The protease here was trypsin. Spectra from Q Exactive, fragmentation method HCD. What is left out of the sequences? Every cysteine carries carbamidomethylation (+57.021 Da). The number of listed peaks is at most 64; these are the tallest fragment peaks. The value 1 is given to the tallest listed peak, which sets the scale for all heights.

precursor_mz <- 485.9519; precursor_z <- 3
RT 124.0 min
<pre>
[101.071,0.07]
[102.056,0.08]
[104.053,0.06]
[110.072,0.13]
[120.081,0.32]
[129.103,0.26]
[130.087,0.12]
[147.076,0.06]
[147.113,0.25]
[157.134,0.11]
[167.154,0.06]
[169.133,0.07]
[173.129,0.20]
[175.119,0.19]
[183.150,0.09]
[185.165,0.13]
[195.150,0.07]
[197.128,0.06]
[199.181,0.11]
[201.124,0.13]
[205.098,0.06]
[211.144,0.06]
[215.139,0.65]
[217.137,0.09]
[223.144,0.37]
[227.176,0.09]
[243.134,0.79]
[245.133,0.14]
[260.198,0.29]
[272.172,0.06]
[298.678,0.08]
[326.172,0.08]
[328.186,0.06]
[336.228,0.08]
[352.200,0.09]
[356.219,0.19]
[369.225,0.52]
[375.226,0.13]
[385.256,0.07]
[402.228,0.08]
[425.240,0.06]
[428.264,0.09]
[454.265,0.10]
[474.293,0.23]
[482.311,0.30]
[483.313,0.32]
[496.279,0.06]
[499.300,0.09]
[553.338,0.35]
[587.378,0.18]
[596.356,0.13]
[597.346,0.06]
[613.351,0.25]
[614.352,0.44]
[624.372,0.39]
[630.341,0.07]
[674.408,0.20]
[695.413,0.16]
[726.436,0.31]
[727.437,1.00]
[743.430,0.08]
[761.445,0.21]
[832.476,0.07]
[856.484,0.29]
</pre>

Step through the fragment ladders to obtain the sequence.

In neutral form, the 3+ precursor at m/z 485.9519 has a mass of 1454.834 Da.

From a start of water plus a proton (19.018), the y ions read from the C-terminal end:
y1 147.113: +128.095 = K
y2 260.198: +113.085 = L/I
y3 375.226: +115.028 = D
y4 474.293: +99.067 = V
y5 587.378: +113.085 = L/I
y6 674.408: +87.030 = S
y7 761.445: +87.037 = S
y8 832.476: +71.031 = A
From the last y ion to the whole peptide (MH+): 623.37 = a gap of unknown composition

b ladder as read from the N-terminus, with a proton (1.007) as the base:
b? 454.265: +453.258 = a gap of unknown composition
b? 553.338: +99.073 = V
b? 624.372: +71.034 = A
b? 695.413: +71.041 = A

That gives [453.258 Da]VAASSLVDLK; these steps do not settle the rest. L stands for leucine or isoleucine, which have the same mass.

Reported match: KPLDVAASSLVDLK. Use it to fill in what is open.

The gap of 453.258 is KPLD, calculated 453.259.
Its calculated mass is 1454.834 Da, and the precursor gives 1454.834.

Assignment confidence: almost certain, 99%
Labelled peaks:
129.103  y1-H2O
130.087  y1-NH3
147.113  y1
260.198  y2
326.172  int PLD
328.186  int LDV
375.226  y3
425.240  int PLDV
454.265  b4
474.293  y4
496.279  int PLDVA
553.338  b5
587.378  y5
624.372  b6
674.408  y6
695.413  b7
743.430  y7-H2O
761.445  y7
832.476  y8